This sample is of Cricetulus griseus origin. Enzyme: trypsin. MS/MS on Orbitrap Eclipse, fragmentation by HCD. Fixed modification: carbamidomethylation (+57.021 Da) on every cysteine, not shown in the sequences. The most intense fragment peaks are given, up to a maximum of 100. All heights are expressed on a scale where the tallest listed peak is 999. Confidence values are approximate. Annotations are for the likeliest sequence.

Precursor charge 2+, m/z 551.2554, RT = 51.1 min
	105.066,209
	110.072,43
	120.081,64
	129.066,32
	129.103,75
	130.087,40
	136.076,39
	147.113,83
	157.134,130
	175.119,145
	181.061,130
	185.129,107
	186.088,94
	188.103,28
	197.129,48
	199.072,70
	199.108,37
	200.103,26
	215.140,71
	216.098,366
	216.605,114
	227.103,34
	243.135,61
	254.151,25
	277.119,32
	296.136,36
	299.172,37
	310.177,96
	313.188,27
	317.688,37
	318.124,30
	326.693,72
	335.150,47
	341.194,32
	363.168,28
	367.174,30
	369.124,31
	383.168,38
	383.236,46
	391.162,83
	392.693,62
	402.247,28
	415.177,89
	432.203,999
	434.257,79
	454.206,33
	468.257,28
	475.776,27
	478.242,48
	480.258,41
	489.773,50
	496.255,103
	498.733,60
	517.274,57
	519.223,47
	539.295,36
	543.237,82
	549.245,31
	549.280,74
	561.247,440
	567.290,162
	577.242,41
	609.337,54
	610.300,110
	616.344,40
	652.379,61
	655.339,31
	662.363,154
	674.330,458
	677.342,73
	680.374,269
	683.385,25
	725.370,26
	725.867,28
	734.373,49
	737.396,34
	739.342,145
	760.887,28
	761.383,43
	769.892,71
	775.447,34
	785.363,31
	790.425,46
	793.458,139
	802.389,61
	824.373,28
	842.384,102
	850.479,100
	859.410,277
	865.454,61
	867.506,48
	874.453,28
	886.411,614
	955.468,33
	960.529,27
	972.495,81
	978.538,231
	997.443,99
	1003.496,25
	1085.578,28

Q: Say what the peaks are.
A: 147.11 [y1 +K], 310.18 [y2 +Y], 496.26 [y3 +W], 610.30 [y4 +N], 739.34 [y5 +E], 886.41 [y6 +F], 216.10 [b2 +SQ], 363.17 [b3 +F], 129.10 [y1-H2O], 130.09 [y1-NH3], 997.44 [y7-NH3], 498.73 [y7-H2O++], 199.07 [b2-NH3], 188.10 [a2], 391.16 [FEN internal], 519.22 [QFEN internal], 577.24 [FENW internal], 120.08 [immonium F], 136.08 [immonium Y]

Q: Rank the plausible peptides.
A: SQFENWYK (prob. 99%)
Probably co-isolated: IATGHSIIGQLEPCR, charge 3, m/z 551.29; its peaks: 175.12 [y1], 185.13 [b2], 335.15 [y2], 432.20 [y3], 480.26 [b5], 561.25 [y4], 567.29 [b6], 674.33 [y5], 680.37 [b7], 793.46 [b8], 802.39 [y6], 850.48 [b9], 859.41 [y7], 972.50 [y8], 978.54 [b10], 1085.58 [y9]